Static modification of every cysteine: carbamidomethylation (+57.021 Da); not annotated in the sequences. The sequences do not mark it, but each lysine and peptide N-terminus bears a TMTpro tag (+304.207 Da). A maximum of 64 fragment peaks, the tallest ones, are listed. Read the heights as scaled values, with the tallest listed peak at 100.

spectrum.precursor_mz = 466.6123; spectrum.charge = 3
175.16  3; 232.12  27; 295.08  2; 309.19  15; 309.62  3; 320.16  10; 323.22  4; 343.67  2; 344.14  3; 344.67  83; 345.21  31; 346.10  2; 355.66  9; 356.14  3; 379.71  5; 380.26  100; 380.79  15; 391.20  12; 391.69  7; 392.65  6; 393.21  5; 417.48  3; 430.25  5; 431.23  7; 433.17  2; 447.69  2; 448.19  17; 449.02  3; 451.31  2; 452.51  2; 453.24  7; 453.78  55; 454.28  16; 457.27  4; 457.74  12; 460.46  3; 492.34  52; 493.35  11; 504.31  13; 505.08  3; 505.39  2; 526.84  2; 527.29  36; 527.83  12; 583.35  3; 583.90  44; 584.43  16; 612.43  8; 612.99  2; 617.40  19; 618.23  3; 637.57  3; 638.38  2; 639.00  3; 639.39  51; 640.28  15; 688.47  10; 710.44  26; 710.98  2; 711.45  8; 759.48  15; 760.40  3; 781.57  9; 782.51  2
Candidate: GAAIAAFFLGR
Probability: 0.99
Not ruled out: n/a
Molecular formula: C60[13C]7H105N15[15N]2O15 | Calculated mass: 1396.8152 Da | Matched intensity: 79% | Stretches of unproven order: G1-A3
Fragment ions: 175.16 is y1, 232.12 is y2, 345.21 is y3, 492.34 is y4, 639.39 is y5, 320.16 is y5 2+, 710.44 is y6, 355.66 is y6 2+, 781.57 is y7, 391.20 is y7 2+, 448.19 is y8 2+, 504.31 is b3, 617.40 is b4, 309.19 is b4 2+, 688.47 is b5, 344.67 is b5 2+, 759.48 is b6, 380.26 is b6 2+, 453.78 is b7 2+, 527.29 is b8 2+, 583.90 is b9 2+, 612.43 is b10 2+, 493.35 is y4 isotope, 618.23 is b4 isotope, 640.28 is y5 isotope, 760.40 is b6 isotope, 782.51 is y7 isotope

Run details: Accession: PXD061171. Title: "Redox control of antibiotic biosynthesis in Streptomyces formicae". Taxon: Streptomyces formicae. Recorded for this sample: material: whole-cell biomass; medium: SFM agar; time: 5 days growth. Enzyme: trypsin. The measurements used Orbitrap Eclipse as the mass spectrometer and CID for fragmentation. Fragment masses are of low resolution, good to about 0.5 m/z.